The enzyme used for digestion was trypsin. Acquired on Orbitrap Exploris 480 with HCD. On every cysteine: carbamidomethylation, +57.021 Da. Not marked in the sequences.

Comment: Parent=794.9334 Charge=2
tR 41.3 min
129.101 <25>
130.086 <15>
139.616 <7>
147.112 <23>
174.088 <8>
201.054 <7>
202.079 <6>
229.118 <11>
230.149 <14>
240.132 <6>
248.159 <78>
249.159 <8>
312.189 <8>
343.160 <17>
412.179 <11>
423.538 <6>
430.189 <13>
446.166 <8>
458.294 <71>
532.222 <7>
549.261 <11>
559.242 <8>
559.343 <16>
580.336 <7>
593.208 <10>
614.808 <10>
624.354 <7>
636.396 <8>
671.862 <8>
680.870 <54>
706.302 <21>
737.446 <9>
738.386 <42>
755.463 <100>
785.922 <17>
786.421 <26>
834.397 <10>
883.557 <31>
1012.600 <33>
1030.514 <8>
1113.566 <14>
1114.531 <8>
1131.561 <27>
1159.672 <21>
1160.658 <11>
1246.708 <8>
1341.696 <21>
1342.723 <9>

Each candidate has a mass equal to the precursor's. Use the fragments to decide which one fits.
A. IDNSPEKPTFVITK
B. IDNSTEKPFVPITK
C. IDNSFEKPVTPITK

C, that is, IDNSFEKPVTPITK. Ion types: b and y; matched: 12 for A, 14 for B and 21 for C.

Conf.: 0.99
Explained peaks:
y1-H2O: 129.10
y1-NH3: 130.09
y1: 147.11
internal NS-CO: 174.09
internal NS: 202.08
b2: 229.12
y2-H2O: 230.15
y2: 248.16
internal TPI: 312.19
b3: 343.16
b4-H2O: 412.18
b4: 430.19
y4: 458.29
b5-H2O: 559.24
y5: 559.34
y10++: 580.34
b11++: 614.81
y12-H2O++: 671.86
y12++: 680.87
b6: 706.30
y7-H2O: 737.45
y13++: 738.39
y7: 755.46
precursor-H2O++: 785.92
precursor-NH3++: 786.42
b7: 834.40
y8: 883.56
y9: 1012.60
b9: 1030.51
b10-H2O: 1113.57
b10-NH3: 1114.53
b10: 1131.56
y10: 1159.67
y11: 1246.71
b12: 1341.70
y12-H2O: 1342.72